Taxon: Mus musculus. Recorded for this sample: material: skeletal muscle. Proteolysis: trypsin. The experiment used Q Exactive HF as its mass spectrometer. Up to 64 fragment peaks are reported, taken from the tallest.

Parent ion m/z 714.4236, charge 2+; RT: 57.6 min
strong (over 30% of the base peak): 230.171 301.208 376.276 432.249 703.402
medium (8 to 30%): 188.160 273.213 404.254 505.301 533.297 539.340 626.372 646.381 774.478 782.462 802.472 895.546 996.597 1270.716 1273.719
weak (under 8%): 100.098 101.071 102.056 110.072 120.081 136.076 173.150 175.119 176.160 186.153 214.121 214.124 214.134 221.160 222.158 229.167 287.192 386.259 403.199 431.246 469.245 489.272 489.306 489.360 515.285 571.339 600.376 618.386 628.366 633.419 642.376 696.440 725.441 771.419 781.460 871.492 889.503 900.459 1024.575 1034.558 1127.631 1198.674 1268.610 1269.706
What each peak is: 376.276 = y1 +K(+229.16); 539.340 = y2 +Y; 626.372 = y3 +S; 725.441 = y4 +V; 782.462 = y5 +G; 895.546 = y6 +L; 996.597 = y7 +T; 1127.631 = y8 +M; 301.208 = b1 +(+229.16)-A; 432.249 = b2 +M; 533.297 = b3 +T; 646.381 = b4 +L; 703.402 = b5 +G; 802.472 = b6 +V; 889.503 = b7 +S; 515.285 = b3-H2O; 628.366 = b4-H2O; 871.492 = b7-H2O; 1034.558 = b8-H2O; 273.213 = a1; 404.254 = a2; 505.301 = a3; 618.386 = a4; 774.478 = a6; 403.199 = MTLG internal; 136.076 = Imm-Y; 230.171 = tag ion
Best candidate: (+229.16)-AMTLGVSYK(+229.16)
Estimated confidence: confident, 99%
Alternatives: none in contention
Elemental formula: C59[13C]8H112N12[15N]2O17S | Calculated monoisotopic mass: 1426.8260 Da | Error: +4.7 ppm | Intensity explained: 77% | Precursor neutral mass: 1426.833 Da
Probable co-eluting peptide: (+229.16)-NVQAEEM(+15.99)VEFSSGLK(+229.16) [z=3] - 489.360 = y2; 571.339 = b3; 633.419 = y4; 642.376 = b4; 771.419 = b5; 900.459 = b6